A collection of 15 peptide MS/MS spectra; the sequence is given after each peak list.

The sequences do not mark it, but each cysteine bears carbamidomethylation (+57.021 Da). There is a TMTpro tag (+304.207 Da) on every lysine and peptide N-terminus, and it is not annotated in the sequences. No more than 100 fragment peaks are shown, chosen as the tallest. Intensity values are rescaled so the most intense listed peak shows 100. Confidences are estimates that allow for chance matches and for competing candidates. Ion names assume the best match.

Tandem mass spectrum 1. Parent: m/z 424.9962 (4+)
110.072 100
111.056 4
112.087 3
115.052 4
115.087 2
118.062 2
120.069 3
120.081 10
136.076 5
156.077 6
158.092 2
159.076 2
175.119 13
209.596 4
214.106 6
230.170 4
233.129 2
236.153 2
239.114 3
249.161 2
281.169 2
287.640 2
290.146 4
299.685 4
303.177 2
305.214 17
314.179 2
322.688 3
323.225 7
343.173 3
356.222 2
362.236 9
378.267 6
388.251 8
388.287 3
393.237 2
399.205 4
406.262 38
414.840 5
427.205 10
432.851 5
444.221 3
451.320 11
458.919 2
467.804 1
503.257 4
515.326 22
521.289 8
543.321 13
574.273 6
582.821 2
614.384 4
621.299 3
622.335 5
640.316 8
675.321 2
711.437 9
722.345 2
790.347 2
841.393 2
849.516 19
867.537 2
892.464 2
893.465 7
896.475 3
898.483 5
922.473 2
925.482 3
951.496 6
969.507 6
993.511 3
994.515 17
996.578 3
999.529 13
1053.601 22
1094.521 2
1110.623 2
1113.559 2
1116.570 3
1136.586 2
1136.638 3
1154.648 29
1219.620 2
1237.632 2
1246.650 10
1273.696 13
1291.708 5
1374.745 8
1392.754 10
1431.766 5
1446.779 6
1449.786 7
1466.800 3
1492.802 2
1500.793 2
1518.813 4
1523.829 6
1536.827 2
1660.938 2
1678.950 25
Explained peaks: 110.072 = immonium H, 406.262 = b1+, 1154.648 = y7+, 515.326 = a2+, 1053.601 = y6+, 305.214 = whole tag, 543.321 = b2+, 1273.696 = y8-H2O+, 451.320 = y1+, 1246.650 = b8+, 711.437 = y3+, 378.267 = a1+, 969.507 = b6-NH3+, 136.076 = immonium Y, 1291.708 = y8+, 614.384 = y2+, 1136.638 = y7-H2O+, 444.221 = internal TGER, 322.688 = b3++, 112.087 = immonium R-NH3, 343.173 = internal GER, 239.114 = internal HT, 996.578 = y5+, 867.537 = y4+, 356.222 = y3++, 159.076 = internal TG
Best match: THTGERPYK (confidence 0.95)
Modified residues: only the fixed ones
Backbone bonds with an ion: 8 of 8
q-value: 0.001

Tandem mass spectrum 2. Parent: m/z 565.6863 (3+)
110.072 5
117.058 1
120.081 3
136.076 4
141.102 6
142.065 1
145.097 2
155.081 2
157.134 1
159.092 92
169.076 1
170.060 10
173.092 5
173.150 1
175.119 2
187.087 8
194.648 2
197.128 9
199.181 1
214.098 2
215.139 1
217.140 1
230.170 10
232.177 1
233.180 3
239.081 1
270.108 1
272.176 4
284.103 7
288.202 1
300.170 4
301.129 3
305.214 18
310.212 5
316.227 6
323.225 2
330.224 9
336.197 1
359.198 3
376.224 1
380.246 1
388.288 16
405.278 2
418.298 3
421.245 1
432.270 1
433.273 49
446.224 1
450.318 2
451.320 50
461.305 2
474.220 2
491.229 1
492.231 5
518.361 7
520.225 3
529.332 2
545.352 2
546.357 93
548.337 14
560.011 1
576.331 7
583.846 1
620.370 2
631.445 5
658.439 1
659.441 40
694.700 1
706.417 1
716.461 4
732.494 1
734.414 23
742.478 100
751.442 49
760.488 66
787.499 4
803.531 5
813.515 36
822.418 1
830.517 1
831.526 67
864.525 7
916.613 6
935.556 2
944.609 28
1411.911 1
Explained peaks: 742.478 = b4-H2O+, 546.357 = b2+, 159.092 = immonium W, 831.526 = b5+, 760.488 = b4+, 451.320 = y1+, 433.273 = b1+, 751.442 = y3+, 659.441 = b3+, 813.515 = b5-H2O+, 944.609 = b6+, 734.414 = y3-NH3+, 305.214 = whole tag, 548.337 = y2-NH3+, 197.128 = internal IT-H2O, 518.361 = a2+, 864.525 = y4+, 916.613 = a6+, 803.531 = a5+, 631.445 = a3+, 173.092 = internal TA, 300.170 = internal LW, 272.176 = internal LW-CO, 301.129 = internal WN, 935.556 = y5+, 405.278 = a1+, 529.332 = b2-NH3+, 155.081 = internal TA-H2O, 145.097 = internal TA-CO, 215.139 = internal IT, 376.224 = y3++, 560.011 = parent-NH3+++, 732.494 = a4+
Best match: QLITALWNK (confidence 0.99)
Modified residues: only the fixed ones
Backbone bonds with an ion: 7 of 8
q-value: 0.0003

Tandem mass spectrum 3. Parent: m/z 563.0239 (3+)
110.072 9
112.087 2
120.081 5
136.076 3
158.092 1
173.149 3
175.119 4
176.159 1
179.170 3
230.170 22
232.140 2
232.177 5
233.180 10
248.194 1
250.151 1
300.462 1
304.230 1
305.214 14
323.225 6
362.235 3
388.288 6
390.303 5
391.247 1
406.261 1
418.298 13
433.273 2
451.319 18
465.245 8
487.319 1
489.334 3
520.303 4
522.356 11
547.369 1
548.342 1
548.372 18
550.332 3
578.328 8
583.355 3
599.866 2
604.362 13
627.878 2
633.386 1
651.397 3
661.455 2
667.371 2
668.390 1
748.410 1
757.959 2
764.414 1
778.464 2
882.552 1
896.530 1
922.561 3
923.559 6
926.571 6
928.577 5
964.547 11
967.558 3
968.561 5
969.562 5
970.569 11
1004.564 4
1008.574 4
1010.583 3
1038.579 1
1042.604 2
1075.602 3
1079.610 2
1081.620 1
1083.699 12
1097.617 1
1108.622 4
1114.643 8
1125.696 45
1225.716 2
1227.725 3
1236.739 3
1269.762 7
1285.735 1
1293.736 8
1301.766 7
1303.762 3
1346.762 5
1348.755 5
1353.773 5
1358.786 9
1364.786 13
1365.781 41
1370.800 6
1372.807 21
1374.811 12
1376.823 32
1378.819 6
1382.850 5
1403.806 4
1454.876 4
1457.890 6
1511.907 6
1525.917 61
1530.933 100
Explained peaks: 451.319 = y1+, 305.214 = whole tag, 604.362 = b3+, 418.298 = b1+, 1083.699 = y4+, 522.356 = y2+, 1269.762 = y6+, 390.303 = a1+, 1236.739 = b6+, 651.397 = y3+, 489.334 = b2+, 583.355 = b5++, 599.866 = y5++, 633.386 = y3-H2O+
Best match: LADKEAK (confidence 0.90)
Modified residues: only the fixed ones
Backbone bonds with an ion: 6 of 6
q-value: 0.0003

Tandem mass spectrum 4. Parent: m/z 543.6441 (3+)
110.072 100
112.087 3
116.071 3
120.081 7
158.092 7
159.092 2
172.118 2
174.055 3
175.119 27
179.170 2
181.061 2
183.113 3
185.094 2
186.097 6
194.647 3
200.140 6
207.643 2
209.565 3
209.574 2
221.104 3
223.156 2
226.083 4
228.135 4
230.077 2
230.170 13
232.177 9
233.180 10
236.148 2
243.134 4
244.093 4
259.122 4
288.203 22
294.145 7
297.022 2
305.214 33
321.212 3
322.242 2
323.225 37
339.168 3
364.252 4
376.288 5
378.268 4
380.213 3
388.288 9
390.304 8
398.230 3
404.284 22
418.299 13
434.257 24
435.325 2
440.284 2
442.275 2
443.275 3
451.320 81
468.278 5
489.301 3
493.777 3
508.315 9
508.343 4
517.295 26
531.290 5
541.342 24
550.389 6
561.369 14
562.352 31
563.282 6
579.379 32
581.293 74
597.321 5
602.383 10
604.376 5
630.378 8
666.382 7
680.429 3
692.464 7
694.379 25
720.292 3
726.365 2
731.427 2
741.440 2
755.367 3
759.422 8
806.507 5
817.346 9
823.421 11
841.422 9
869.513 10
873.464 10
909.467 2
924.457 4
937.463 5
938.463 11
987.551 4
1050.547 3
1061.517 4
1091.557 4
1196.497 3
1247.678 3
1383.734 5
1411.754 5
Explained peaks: 451.320 = y1+, 581.293 = b2+, 305.214 = whole tag, 579.379 = y2+, 562.352 = y2-NH3+, 517.295 = b2-CH4SO+, 694.379 = b3+, 434.257 = b1+, 561.369 = y2-H2O+, 823.421 = b4+, 873.464 = b5-CH4SO+, 630.378 = b3-CH4SO+, 759.422 = b4-CH4SO+, 692.464 = y3+, 666.382 = a3+, 563.282 = b2-H2O+, 937.463 = b5+, 806.507 = y4+, 468.278 = y5++, 1050.547 = b6+, 909.467 = a5+
Best match: EM(ox)LENLQK (confidence 0.99)
Modified residues: oxidation on M2
Backbone bonds with an ion: 7 of 7
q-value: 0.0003

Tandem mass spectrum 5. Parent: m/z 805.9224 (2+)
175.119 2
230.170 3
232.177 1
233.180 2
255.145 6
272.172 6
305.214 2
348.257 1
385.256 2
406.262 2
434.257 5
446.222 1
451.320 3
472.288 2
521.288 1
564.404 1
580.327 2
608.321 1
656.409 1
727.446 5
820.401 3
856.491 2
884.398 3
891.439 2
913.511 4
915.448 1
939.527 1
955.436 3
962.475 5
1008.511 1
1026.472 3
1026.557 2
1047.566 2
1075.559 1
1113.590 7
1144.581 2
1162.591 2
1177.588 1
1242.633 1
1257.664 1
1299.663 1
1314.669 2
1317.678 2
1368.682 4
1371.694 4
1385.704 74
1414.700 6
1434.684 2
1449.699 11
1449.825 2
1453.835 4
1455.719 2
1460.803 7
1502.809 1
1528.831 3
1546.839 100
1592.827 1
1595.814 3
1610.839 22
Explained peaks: 1610.839 = parent+, 1113.590 = y11-CH4SO+, 255.145 = y2-NH3+, 272.172 = y2+, 434.257 = b1+, 727.446 = y7+, 962.475 = b7-CH4SO+, 884.398 = b5+, 820.401 = b5-CH4SO+, 1026.472 = b7+, 955.436 = b6+, 175.119 = y1+, 305.214 = whole tag, 1162.591 = b9-CH4SO+, 856.491 = y8+, 580.327 = a3+, 891.439 = b6-CH4SO+, 472.288 = y4+, 1026.557 = y10-CH4SO+, 406.262 = a1+, 385.256 = y3+, 521.288 = b2+, 939.527 = y9-CH4SO+, 608.321 = b3+, 1075.559 = b8-CH4SO+, 656.409 = y6+, 1177.588 = y11+
Best match: ESSM(ox)EAAISIPR (confidence 0.90)
Modified residues: oxidation on M4
Backbone bonds with an ion: 11 of 11
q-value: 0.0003

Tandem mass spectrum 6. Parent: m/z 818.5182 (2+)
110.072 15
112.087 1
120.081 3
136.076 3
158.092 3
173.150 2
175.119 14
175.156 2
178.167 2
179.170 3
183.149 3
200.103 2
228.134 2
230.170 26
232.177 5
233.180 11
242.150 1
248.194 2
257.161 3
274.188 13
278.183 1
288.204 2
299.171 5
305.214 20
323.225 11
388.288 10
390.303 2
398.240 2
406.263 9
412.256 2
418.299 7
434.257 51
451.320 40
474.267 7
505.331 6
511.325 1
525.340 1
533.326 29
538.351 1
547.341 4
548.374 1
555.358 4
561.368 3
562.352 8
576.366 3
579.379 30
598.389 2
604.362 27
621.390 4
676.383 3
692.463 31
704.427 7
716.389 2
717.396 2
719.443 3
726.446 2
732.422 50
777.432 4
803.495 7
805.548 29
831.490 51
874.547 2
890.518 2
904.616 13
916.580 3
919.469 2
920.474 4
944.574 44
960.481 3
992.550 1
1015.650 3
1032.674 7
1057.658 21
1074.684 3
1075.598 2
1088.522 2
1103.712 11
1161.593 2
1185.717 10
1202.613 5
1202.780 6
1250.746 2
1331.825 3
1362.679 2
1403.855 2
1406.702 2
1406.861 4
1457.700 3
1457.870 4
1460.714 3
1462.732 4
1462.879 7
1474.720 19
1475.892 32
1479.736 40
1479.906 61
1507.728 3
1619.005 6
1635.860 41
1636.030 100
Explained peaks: 1636.030 = parent+, 434.257 = b1+, 831.490 = b5+, 732.422 = b4+, 944.574 = b6+, 451.320 = y1+, 692.463 = y3+, 579.379 = y2+, 805.548 = y4+, 533.326 = b2+, 604.362 = b3+, 1057.658 = b7+, 305.214 = whole tag, 904.616 = y5+, 1103.712 = y7+, 1185.717 = b8+, 406.263 = a1+, 562.352 = y2-NH3+, 803.495 = a5+, 1032.674 = y6+, 704.427 = a4+, 1202.780 = y8+, 505.331 = a2+, 299.171 = internal VAQ, 916.580 = a6+, 1015.650 = y6-NH3+, 576.366 = a3+, 561.368 = y2-H2O+, 200.103 = internal AQ, 398.240 = internal VAQV, 412.256 = internal AQVL, 228.134 = internal QV, 242.150 = internal LQ
Best match: EVAQVLLQK (confidence 0.99)
Modified residues: only the fixed ones
Backbone bonds with an ion: 8 of 8
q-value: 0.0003

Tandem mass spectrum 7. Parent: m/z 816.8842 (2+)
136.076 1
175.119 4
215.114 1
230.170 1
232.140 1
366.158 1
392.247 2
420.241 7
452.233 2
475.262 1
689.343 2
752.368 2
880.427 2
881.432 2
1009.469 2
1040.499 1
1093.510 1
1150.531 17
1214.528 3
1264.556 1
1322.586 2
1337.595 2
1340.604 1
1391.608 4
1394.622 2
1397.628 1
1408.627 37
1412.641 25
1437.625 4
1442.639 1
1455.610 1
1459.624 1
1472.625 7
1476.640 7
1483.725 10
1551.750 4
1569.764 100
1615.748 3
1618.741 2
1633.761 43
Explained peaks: 420.241 = b1+, 175.119 = y1+, 1009.469 = y10+, 881.432 = y9+ M+1, 752.368 = y8+, 880.427 = y9+, 392.247 = a1+, 689.343 = b4-CH4SO+, 136.076 = immonium Y, 475.262 = y5+, 232.140 = y2+, 215.114 = y2-NH3+
Best match: DGM(ox)EQGGYGSVGR (confidence 0.90)
Modified residues: oxidation on M3
Backbone bonds with an ion: 7 of 12
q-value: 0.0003

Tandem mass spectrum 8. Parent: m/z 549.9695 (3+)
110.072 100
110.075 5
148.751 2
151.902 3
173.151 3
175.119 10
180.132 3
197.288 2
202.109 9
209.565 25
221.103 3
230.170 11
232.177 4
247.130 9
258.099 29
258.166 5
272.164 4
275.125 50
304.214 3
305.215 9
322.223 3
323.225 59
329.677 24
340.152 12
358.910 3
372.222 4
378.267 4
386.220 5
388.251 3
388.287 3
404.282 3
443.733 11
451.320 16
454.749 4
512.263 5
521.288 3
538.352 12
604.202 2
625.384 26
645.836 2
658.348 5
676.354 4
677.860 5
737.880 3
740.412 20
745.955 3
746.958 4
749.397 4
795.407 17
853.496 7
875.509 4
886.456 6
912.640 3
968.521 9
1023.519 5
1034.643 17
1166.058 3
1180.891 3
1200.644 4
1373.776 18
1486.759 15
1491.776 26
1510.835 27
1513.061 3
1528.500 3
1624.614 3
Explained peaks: 110.072 = immonium H, 625.384 = y3+, 740.412 = y4+, 795.407 = b4+, 451.320 = y1+, 538.352 = y2+, 968.521 = y6+, 305.215 = whole tag, 853.496 = y5+, 1023.519 = b6+, 512.263 = b6++, 454.749 = b5++
Best match: HHTDLDSSK (confidence 0.99)
Modified residues: only the fixed ones
Backbone bonds with an ion: 6 of 8
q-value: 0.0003

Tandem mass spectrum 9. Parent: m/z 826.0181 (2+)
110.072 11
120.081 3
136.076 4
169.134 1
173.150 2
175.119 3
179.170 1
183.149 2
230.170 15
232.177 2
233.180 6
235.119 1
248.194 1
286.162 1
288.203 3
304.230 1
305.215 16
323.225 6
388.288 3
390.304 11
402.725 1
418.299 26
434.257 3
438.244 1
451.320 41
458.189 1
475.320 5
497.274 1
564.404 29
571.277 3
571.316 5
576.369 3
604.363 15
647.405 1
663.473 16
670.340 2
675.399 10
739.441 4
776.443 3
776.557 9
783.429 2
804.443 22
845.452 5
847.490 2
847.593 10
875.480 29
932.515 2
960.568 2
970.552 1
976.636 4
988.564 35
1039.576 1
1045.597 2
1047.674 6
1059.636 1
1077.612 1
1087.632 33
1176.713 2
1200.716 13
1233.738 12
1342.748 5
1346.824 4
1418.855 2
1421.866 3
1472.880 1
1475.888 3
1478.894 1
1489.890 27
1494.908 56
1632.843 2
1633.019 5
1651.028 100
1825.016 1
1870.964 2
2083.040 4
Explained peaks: 1651.028 = parent+, 451.320 = y1+, 988.564 = b7+, 1087.632 = b8+, 564.404 = y2+, 875.480 = b6+, 418.299 = b1+, 804.443 = b5+, 305.215 = whole tag, 663.473 = y3+, 604.363 = b3+, 1200.716 = b9+, 1233.738 = y9+, 390.304 = a1+, 847.593 = y5+, 675.399 = b4+, 776.557 = y4+, 1047.674 = y7+, 475.320 = b2+, 976.636 = y6+, 576.369 = a3+, 776.443 = a5+, 960.568 = a7+, 847.490 = a6+, 1176.713 = y8+, 647.405 = a4+, 970.552 = b7-H2O+, 1059.636 = a8+
Best match: IGEAEALVIK (confidence 0.99)
Modified residues: only the fixed ones
Backbone bonds with an ion: 9 of 9
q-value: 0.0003

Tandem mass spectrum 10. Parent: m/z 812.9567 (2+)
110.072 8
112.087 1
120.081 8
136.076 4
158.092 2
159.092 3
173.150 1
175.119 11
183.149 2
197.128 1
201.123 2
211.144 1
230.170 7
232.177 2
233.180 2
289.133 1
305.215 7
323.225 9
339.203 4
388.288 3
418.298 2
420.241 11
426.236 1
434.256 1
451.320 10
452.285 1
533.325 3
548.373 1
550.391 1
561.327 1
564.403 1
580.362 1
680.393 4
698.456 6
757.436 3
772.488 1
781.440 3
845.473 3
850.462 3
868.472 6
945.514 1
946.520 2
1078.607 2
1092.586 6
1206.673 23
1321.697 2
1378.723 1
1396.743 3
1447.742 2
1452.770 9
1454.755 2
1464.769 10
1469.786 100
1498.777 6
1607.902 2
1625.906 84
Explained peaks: 1206.673 = b8+, 175.119 = y1+, 420.241 = b1+, 120.081 = immonium F, 305.215 = whole tag, 1092.586 = y9+, 868.472 = b5+, 680.393 = b3+, 339.203 = internal PLQ, 757.436 = y6+, 850.462 = b5-H2O+, 533.325 = b2+, 781.440 = b4+, 1078.607 = b7+, 158.092 = y1-NH3+, 426.236 = internal SPLQ, 289.133 = y2-NH3+, 452.285 = internal PLQL, 945.514 = y8+, 112.087 = immonium R-NH3
Best match: DLFTSPLQLMR (confidence 0.99)
Modified residues: only the fixed ones
Backbone bonds with an ion: 8 of 10
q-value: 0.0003

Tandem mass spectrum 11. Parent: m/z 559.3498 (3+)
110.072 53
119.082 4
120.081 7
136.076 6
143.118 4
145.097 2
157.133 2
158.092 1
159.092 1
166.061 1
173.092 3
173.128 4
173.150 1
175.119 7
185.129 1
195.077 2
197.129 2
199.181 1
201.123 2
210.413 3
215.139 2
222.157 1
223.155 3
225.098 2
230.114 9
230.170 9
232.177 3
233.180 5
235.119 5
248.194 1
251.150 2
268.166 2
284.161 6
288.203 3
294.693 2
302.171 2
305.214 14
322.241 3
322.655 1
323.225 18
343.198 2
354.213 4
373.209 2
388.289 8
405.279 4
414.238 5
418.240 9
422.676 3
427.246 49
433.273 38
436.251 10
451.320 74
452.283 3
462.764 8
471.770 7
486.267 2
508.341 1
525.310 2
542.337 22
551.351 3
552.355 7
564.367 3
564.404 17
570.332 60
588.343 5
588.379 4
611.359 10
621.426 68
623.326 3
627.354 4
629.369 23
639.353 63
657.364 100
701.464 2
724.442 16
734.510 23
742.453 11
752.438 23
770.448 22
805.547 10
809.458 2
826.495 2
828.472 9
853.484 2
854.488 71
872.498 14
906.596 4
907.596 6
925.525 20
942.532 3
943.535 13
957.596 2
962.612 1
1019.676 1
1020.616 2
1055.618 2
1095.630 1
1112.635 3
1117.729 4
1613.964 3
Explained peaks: 657.364 = b3+, 451.320 = y1+, 621.426 = y3+, 639.353 = b3-H2O+, 570.332 = b2+, 110.072 = immonium H, 427.246 = b5-H2O++, 433.273 = b1+, 752.438 = b4-H2O+, 629.369 = a3+, 734.510 = y4+, 770.448 = b4+, 542.337 = a2+, 564.404 = y2+, 305.214 = whole tag, 742.453 = a4+, 436.251 = b5++, 805.547 = y5+, 462.764 = b6-H2O++, 471.770 = b6++, 284.161 = internal SLT-H2O, 906.596 = y6+, 405.279 = a1+, 173.128 = internal SL-CO, 1112.635 = b8+, 173.092 = internal TA, 942.532 = b6+, 201.123 = internal SL, 197.129 = internal LT-H2O, 225.098 = internal HS, 853.484 = b5-H2O+, 157.133 = internal AL-CO, 343.198 = internal TALG, 373.209 = internal SLTA, 145.097 = internal TA-CO, 1055.618 = b7+, 215.139 = internal LT, 302.171 = internal SLT, 185.129 = internal AL, 1019.676 = y7+
Best match: QHSLTALGIK (confidence 0.99)
Modified residues: only the fixed ones
Backbone bonds with an ion: 9 of 9
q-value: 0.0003

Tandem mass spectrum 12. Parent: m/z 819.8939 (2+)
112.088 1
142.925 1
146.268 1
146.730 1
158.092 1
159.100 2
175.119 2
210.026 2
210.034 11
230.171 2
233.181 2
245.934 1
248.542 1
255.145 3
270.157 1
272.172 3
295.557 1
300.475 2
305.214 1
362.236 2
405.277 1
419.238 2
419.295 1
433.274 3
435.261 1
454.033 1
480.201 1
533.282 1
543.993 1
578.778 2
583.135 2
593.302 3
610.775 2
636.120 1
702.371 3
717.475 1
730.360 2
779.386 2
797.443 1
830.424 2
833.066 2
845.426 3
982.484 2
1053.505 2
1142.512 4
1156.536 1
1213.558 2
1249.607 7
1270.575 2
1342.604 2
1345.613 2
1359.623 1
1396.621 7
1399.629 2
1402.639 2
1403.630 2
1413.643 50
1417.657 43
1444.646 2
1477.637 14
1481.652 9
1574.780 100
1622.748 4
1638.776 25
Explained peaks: 1638.776 = parent+, 1142.512 = y10-CH4SO+, 272.172 = y2+, 593.302 = b3+, 433.274 = b2+, 845.426 = y8-CH4SO+, 702.371 = a4+, 255.145 = y2-NH3+, 982.484 = y9-CH4SO+, 175.119 = y1+, 730.360 = b4+, 419.238 = y3+, 610.775 = b9++, 1213.558 = y11-CH4SO+, 362.236 = b1+, 405.277 = a2+, 305.214 = whole tag, 112.088 = immonium R-NH3, 158.092 = y1-NH3+
Best match: GACHGQTGM(ox)FPR (confidence 0.90)
Modified residues: oxidation on M9
Backbone bonds with an ion: 7 of 11
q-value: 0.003

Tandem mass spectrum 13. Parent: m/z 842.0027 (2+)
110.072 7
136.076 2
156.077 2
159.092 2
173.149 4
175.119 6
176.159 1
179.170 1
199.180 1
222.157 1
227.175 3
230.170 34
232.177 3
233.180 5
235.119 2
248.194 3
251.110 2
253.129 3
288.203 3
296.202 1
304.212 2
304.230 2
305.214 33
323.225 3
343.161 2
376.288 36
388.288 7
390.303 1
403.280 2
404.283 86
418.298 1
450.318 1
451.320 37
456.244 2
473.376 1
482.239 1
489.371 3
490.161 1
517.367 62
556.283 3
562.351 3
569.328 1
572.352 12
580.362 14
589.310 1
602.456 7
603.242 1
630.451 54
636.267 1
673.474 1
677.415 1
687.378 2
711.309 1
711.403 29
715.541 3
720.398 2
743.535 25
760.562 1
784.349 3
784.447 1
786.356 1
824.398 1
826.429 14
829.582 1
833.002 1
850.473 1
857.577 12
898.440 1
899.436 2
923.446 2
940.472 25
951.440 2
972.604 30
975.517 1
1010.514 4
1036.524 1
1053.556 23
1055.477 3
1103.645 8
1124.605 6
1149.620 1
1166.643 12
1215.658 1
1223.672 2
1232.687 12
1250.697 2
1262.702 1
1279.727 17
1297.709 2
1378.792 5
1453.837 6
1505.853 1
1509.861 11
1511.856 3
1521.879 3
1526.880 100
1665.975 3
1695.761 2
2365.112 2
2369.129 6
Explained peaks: 404.283 = b1+, 517.367 = b2+, 630.451 = b3+, 451.320 = y1+, 376.288 = a1+, 305.214 = whole tag, 972.604 = b6+, 711.403 = y3+, 940.472 = y5+, 743.535 = b4+, 1053.556 = y6+, 1279.727 = y8+, 826.429 = y4+, 580.362 = y2+, 1166.643 = y7+, 857.577 = b5+, 1232.687 = b8+, 1103.645 = b7+, 602.456 = a3+, 227.175 = internal LL, 715.541 = a4+, 489.371 = a2+, 562.351 = y2-H2O+, 343.161 = internal LND, 923.446 = y5-NH3+, 456.244 = internal LLND, 199.180 = internal LL-CO, 829.582 = a5+, 833.002 = parent-H2O++, 1036.524 = y6-NH3+, 490.161 = internal NDME, 1262.702 = y8-NH3+, 1149.620 = y7-NH3+, 1215.658 = b8-NH3+
Best match: VLLLNDMEK (confidence 0.99)
Modified residues: only the fixed ones
Backbone bonds with an ion: 8 of 8
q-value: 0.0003

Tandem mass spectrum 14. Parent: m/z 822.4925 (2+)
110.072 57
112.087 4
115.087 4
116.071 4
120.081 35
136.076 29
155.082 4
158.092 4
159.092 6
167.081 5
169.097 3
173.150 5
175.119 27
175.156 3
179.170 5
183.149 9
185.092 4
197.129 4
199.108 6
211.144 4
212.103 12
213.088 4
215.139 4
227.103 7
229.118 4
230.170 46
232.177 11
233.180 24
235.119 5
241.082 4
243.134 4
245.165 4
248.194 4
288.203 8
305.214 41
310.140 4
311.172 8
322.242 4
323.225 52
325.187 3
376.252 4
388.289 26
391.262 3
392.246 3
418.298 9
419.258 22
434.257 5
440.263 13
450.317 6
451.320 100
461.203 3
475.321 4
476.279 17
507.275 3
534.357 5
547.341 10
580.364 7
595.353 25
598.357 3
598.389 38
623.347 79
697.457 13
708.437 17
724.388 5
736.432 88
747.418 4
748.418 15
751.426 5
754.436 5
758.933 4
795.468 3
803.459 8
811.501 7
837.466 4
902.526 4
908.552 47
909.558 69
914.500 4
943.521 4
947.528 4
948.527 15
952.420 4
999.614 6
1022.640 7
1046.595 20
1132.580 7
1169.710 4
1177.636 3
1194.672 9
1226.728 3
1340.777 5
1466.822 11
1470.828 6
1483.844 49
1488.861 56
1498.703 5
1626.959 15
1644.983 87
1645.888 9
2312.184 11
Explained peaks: 451.320 = y1+, 736.432 = b4+, 623.347 = b3+, 908.552 = y5+, 305.214 = whole tag, 598.389 = y2+, 120.081 = immonium F, 595.353 = a3+, 419.258 = b1+, 1046.595 = b7+, 708.437 = a4+, 476.279 = b2+, 697.457 = y3+, 311.172 = internal PNV, 811.501 = y4+, 947.528 = b6+, 325.187 = internal LPN, 391.262 = a1+
Best match: NGFLPNVFK (confidence 0.99)
Modified residues: only the fixed ones
Backbone bonds with an ion: 8 of 8
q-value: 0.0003

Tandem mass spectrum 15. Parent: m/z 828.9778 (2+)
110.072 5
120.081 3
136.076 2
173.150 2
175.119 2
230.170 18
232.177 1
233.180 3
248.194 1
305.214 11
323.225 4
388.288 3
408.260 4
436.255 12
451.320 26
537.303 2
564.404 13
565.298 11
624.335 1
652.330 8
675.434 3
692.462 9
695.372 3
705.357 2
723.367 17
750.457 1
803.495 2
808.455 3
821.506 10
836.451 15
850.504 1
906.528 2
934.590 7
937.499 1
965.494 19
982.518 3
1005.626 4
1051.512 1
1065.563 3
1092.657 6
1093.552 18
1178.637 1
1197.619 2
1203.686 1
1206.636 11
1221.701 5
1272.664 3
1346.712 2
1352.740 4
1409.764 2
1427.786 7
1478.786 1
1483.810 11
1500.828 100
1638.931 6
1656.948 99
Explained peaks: 1656.948 = parent+, 451.320 = y1+, 965.494 = b6+, 1093.552 = b7+, 723.367 = b4+, 836.451 = b5+, 564.404 = y2+, 436.255 = b1+, 305.214 = whole tag, 565.298 = b2+, 1206.636 = b8+, 821.506 = y4+, 692.462 = y3+, 652.330 = b3+, 934.590 = y5+, 1092.657 = y7+, 1221.701 = y8+, 1005.626 = y6+, 408.260 = a1+, 1065.563 = a7+, 695.372 = a4+, 675.434 = y3-NH3+, 808.455 = a5+, 537.303 = a2+, 705.357 = b4-H2O+, 803.495 = y4-H2O+, 624.335 = a3+, 1178.637 = a8+, 937.499 = a6+, 1203.686 = y8-H2O+
Best match: MESALEQLK (confidence 0.99)
Modified residues: only the fixed ones
Backbone bonds with an ion: 8 of 8
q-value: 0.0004

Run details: Organism(s): Python bivittatus. Cleaved with trypsin. The peptides were measured on Q Exactive HF-X. Where isotope peaks gave a fragment's charge, it was converted to its singly charged m/z.